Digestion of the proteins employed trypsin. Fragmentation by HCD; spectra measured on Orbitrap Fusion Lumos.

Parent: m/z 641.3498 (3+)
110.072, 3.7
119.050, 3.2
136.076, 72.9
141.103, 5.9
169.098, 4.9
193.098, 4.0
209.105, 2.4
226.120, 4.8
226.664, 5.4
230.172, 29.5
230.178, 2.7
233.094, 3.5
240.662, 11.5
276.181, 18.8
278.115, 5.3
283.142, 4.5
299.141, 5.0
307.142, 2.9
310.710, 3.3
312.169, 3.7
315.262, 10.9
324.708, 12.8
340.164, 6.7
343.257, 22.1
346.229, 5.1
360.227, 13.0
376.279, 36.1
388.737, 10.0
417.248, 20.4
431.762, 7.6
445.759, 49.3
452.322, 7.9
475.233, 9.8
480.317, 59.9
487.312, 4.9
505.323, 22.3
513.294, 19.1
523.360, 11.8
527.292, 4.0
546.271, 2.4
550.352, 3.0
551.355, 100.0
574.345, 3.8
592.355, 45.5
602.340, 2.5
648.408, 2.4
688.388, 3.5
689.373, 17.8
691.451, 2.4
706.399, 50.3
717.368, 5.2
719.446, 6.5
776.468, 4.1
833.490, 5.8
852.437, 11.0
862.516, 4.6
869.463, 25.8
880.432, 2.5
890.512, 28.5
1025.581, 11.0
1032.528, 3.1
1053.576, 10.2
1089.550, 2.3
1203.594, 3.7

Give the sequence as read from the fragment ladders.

Precursor (3+) at m/z 641.3498: neutral mass 1921.028 Da.

Reading the y ions from the C-terminus, with water plus a proton (19.018) as the start:
y1 376.279: +357.261 = K(+229.16)
y2 505.323: +129.044 = E
y3 592.355: +87.032 = S
y4 706.399: +114.044 = N
y5 869.463: +163.064 = Y
y6 1032.528: +163.065 = Y
y7 1089.550: +57.022 = G
y? 1203.594: +114.044 = maybe N, or G + G
From the last y ion to the whole peptide (MH+): 718.44 = an unassigned stretch

Starting from a proton (1.007), the b series reads from the N-terminus:
b1 343.257: +342.250 = L/I with the terminal +229.16
b2 480.317: +137.060 = H
b3 551.355: +71.038 = A
b4 648.408: +97.053 = P
b5 719.446: +71.038 = A
b6 776.468: +57.022 = G
b7 833.490: +57.022 = G
b8 890.512: +57.022 = G
b9 1053.576: +163.064 = Y

Matched to [+229.1629]-IHAPAGGGYYNSEK[+229.1629], 1921.010 Da calc. Telling L from I takes more than these masses.

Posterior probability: 99%
Peak annotations:
m/z 110.072: immonium H
m/z 136.076: immonium Y
m/z 141.103: int. AP-CO
m/z 169.098: int. AP
m/z 209.105: int. HA
m/z 226.120: int. PAG
m/z 230.172: whole tag
m/z 240.662: b2++
m/z 276.181: b3++
m/z 278.115: int. YN
m/z 283.142: int. PAGG
m/z 315.262: a1+
m/z 324.708: b4++
m/z 340.164: int. PAGGG
m/z 343.257: b1+
m/z 360.227: b5++
m/z 376.279: y1+
m/z 388.737: b6++
m/z 417.248: b7++
m/z 445.759: b8++
m/z 452.322: a2+
m/z 480.317: b2+
m/z 487.312: y2-H2O+
m/z 505.323: y2+
m/z 523.360: a3+
m/z 527.292: b9++
m/z 551.355: b3+
m/z 574.345: y3-H2O+
m/z 592.355: y3+
m/z 648.408: b4+
m/z 688.388: y4-H2O+
m/z 689.373: y4-NH3+
m/z 691.451: a5+
m/z 706.399: y4+
m/z 719.446: b5+
m/z 776.468: b6+
m/z 833.490: b7+
m/z 852.437: y5-NH3+
m/z 862.516: a8+
m/z 869.463: y5+
m/z 890.512: b8+
m/z 1025.581: a9+
m/z 1032.528: y6+
m/z 1053.576: b9+
m/z 1089.550: y7+
m/z 1203.594: y9+